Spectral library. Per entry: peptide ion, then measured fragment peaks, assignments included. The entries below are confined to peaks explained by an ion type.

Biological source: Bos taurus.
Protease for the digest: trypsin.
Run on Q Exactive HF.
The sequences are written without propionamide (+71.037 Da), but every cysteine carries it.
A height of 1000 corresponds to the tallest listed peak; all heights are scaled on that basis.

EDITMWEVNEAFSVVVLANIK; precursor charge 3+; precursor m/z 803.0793
245.076 Th / 290 = b2
260.196 Th / 243 = y2
358.163 Th / 212 = b3
374.240 Th / 338 = y3
441.197 Th / 492 = b4-H2O
445.277 Th / 692 = y4
558.361 Th / 630 = y5
657.435 Th / 924 = y6
756.495 Th / 1000 = y7
776.327 Th / 225 = b6
855.567 Th / 321 = y8
942.606 Th / 493 = y9
1089.658 Th / 624 = y10
Conf.: 99%